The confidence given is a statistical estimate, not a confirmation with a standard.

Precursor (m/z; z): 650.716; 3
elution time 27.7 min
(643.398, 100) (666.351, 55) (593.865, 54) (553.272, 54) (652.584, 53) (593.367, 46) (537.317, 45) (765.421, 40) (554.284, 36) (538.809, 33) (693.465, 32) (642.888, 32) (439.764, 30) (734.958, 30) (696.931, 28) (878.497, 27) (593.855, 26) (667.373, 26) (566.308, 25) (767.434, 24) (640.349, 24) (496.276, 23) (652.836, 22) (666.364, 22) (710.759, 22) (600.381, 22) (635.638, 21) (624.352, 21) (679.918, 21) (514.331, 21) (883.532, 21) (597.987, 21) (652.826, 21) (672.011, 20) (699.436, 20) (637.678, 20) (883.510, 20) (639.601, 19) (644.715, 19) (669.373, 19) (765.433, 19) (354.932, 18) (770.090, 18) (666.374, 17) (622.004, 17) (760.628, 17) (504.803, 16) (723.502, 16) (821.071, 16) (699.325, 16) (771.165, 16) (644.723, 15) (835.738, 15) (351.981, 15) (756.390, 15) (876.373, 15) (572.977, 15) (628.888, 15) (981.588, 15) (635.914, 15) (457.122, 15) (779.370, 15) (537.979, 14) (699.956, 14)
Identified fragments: 553.272: y5, 666.351: y6, 765.421: y7, 878.497: y8, 439.764: y8++, 679.918: y13++, 593.367: b11++, 642.888: b12++, 699.436: b13++, 734.958: b14++, 593.865: y11-H2O++, 644.715: p-H2O+++
Peptide: GKFMKPGKVVLVLAGRYS
ID confidence: high, 90%
Next best: none close
Modified residues: none
Monoisotopic mass: 1949.1285 Da
Matched intensity: 27%
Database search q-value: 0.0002
Observed mass: 1949.126 Da
Order not fixed by the main ion series: G1-K5, P6-V10, G15-S18

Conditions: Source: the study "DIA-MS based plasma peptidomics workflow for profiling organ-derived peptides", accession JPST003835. Organism(s): Mus musculus. Endogenous peptide extraction from mouse plasma (6 µL equivalent) and organs (400 µg equivalent); timsTOF HT LC-MS with DDA and DIA acquisition; some liver DDA runs compare precursor charge ranges 1-5 and 2-5. Conditions of this sample: material: liver; extract: endogenous peptide extract. A protease was not used on the sample before the peptides were measured. Instrument used: timsTOF HT.